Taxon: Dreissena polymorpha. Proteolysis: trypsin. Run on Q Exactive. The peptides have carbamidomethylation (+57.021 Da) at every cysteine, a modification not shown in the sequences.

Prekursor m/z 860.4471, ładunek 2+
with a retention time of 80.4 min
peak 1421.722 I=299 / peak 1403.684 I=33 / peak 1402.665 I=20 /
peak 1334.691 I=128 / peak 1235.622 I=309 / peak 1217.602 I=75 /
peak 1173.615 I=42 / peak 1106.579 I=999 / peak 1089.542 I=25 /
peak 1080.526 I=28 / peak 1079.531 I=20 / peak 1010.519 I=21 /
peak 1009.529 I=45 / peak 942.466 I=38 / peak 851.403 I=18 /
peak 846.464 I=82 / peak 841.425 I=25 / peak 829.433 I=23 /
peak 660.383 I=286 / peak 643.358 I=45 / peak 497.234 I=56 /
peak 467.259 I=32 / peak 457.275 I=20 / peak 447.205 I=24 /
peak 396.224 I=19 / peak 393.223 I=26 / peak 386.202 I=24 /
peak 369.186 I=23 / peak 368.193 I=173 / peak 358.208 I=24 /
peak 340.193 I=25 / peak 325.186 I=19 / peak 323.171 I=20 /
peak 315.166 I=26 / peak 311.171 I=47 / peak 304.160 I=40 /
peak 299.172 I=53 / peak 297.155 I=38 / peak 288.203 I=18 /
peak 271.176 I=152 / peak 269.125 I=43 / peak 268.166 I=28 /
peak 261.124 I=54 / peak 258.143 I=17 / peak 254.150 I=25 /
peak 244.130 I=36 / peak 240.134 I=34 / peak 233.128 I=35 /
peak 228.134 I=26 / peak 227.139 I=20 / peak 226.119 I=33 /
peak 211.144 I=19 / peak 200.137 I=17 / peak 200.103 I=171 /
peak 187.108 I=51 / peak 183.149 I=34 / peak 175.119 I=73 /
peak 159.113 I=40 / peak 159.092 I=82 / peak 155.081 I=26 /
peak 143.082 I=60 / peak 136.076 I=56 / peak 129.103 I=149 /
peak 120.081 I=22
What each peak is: 175.119 y1, 393.223 y3, 660.383 y6, 846.464 y7, 1009.529 y8, 1106.579 y9, 1235.622 y10, 1334.691 y11, 1421.722 y12, 143.082 b2, 200.103 b3, 299.172 b4, 386.202 b5, 643.358 y6-NH3, 829.433 y7-NH3, 1217.602 y10-H2O, 368.193 b5-H2O, 467.259 b6-H2O, 271.176 a4, 358.208 a5, 155.081 int PG, 159.113 int VS-CO, 187.108 int VS, 226.119 int GVS-H2O, 228.134 int AGV, 233.128 int PY-CO, 244.130 int GVS, 261.124 int PY, 268.166 int PGL, 315.166 int AGVS, 447.205 int PYW, 120.081 imm. F, 136.076 imm. Y, 159.092 imm. W
Rank 1: AAGVSVEPYWPGLFAR
Probability: 0.99
Runners-up: n/a
Modified residues: none; Elemental formula: C82H118N20O21; Monoisotopic mass: 1718.8780 Da; Precursor error: +0.9 ppm; Intensity explained: 79%; Bond coverage: 11 of 15; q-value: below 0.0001; Source protein: Large ribosomal subunit protein P1 (DPMN_183119, A0A9D4DGM2); Organism: Dreissena polymorpha; Measured neutral mass: 1718.880 Da